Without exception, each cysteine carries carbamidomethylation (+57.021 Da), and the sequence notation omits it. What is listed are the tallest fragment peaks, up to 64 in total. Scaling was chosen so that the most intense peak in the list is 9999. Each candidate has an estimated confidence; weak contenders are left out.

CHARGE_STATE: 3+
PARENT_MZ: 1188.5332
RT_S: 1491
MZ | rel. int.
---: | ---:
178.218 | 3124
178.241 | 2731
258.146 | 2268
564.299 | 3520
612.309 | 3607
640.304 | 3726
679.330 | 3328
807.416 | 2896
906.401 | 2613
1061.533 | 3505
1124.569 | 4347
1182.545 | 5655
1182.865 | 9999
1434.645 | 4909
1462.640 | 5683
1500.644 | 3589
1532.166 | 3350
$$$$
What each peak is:
564.299,y5
679.330,y6 +D
807.416,y7 +K
1462.640,y26²⁺
640.304,b7
1500.644,b28²⁺
258.146,y2-NH3
1434.645,b27-NH3²⁺
612.309,a7
1182.545,prec-H2O³⁺
1182.865,prec-NH3³⁺
Interpretation: GSSLSAHGPEAHATETHCHETEESTIKDSTTQK
Match confidence: tentative, 60%
Alternative assignments: something unlisted [tentative, 40%]
Observed mass: 3562.578 Da

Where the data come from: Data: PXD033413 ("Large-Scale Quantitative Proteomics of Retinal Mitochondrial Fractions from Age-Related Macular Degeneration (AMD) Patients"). The sample originates from Homo sapiens. Sample details: material: retinal pigment epithelium, organelle-enriched fraction; clinical group: early AMD (Minnesota Grading System stage 2). Proteolytic enzyme: trypsin. Spectrometer: Orbitrap Fusion Lumos.